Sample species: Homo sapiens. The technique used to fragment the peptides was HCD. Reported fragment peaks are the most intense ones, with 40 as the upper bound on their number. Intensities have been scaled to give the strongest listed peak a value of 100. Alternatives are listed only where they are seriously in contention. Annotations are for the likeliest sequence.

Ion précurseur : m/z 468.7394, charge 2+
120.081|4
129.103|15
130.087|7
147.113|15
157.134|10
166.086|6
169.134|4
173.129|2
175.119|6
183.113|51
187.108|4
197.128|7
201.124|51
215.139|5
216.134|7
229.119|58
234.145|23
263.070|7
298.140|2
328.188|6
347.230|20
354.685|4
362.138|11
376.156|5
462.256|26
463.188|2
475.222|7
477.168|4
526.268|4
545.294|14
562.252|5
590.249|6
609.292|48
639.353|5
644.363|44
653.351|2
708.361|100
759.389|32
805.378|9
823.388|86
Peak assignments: 129.103 y1-H2O; 130.087 y1-NH3; 147.113 y1; 201.124 a2; 216.134 y2-H2O; 229.119 b2; 234.145 y2; 263.070 internal M[+15.9949]D; 328.188 b3; 347.230 y3; 354.685 y6++; 362.138 internal DVM[+15.9949]; 376.156 internal M[+15.9949]DL; 462.256 y4; 463.188 internal M[+15.9949]DLS; 475.222 b4; 477.168 internal DVM[+15.9949]D; 545.294 y5-CH4SO; 562.252 a5; 590.249 b5; 609.292 y5; 644.363 y6-CH4SO; 708.361 y6; 759.389 y7-CH4SO; 805.378 y7-H2O; 823.388 y7
Best hit: LDVM[+15.9949]DLSK
Conf.: firm
Calculated mass: 935.4634 Da
Precursor error: +0.9 ppm
Intensity explained: 84%
Organism: Homo sapiens
Neutral mass: 935.464 Da
Order not fixed by the main ion series: none